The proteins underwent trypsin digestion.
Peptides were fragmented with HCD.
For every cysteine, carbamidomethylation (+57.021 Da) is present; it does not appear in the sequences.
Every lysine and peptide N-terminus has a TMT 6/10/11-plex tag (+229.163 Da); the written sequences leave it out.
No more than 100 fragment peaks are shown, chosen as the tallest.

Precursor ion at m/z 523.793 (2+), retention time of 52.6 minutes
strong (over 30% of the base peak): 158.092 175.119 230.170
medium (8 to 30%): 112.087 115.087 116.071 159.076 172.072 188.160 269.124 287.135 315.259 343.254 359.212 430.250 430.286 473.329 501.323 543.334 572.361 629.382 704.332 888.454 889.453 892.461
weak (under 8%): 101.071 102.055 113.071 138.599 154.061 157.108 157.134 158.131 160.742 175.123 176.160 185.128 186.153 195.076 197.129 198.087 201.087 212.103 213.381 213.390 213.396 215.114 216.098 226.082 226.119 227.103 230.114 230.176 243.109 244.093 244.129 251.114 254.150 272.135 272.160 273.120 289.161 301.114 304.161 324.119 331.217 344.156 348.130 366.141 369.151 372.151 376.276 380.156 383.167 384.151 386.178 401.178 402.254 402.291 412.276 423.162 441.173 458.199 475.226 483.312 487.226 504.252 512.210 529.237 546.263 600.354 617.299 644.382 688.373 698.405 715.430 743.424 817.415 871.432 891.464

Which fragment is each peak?
175.119: y1 +R, 304.161: y2 +E, 475.226: y4 +GN, 546.263: y5 +A, 617.299: y6 +A, 704.332: y7 +S, 343.254: b1 +I, 430.286: b2 +S, 501.323: b3 +A, 572.361: b4 +A, 629.382: b5 +G, 743.424: b6 +N, 157.108: y1-H2O, 158.092: y1-NH3, 287.135: y2-NH3, 401.178: y3-NH3, 458.199: y4-NH3, 529.237: y5-NH3, 344.156: y7-NH3++, 412.276: b2-H2O, 483.312: b3-H2O, 315.259: a1, 402.291: a2, 473.329: a3, 715.430: a6, 212.103: internal SAA-H2O, 230.114: internal SAA, 243.109: internal AGN, 301.114: internal GNE, 372.151: internal AGNE, 102.055: E immonium, 112.087: R-NH3 immonium, 230.170: cleaved tag

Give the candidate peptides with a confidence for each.
ISAAGNER (confidence 95%)